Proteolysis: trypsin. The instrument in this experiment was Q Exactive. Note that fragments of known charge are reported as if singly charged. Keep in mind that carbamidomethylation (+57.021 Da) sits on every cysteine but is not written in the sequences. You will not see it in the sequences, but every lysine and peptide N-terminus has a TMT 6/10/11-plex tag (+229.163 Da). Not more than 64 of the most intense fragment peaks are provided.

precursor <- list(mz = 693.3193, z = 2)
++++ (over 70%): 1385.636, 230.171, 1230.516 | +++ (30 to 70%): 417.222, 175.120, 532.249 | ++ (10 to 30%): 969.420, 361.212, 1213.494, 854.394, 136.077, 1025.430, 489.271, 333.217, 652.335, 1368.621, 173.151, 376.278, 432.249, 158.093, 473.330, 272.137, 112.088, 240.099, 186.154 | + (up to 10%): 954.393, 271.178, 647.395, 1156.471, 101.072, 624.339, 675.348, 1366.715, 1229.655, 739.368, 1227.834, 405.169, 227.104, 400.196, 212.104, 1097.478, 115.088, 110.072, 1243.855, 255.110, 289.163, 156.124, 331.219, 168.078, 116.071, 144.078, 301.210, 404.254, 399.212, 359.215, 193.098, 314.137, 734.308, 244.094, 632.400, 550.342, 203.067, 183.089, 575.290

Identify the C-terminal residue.
Arginine, written R.

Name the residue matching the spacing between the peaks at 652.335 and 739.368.
The interval measures 87.033 and matches serine (S), residue mass 87.032.

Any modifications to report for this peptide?
No.

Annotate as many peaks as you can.
- precursor, 1385.636
- cleaved tag, 230.171
- y3, 417.222
- y1, 175.120
- y4, 532.249
- b7, 969.420
- b1, 361.212
- b6, 854.394
- Y immonium, 136.077
- y9, 1025.430
- b3, 489.271
- a1, 333.217
- b4, 652.335
- b2, 432.249
- y1-NH3, 158.093
- y2-NH3, 272.137
- R-NH3 immonium, 112.088
- y8, 954.393
- Q immonium, 101.072
- a4, 624.339
- b5, 739.368
- y3-NH3, 400.196
- b8, 1097.478
- y2, 289.163
- a2, 404.254
- y3-H2O, 399.212
- y6, 734.308

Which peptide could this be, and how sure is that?
MAGYSDDQNR
Reliability: 0.99

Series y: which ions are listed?
y1, y2, y3, y4, y6, y8 and y9.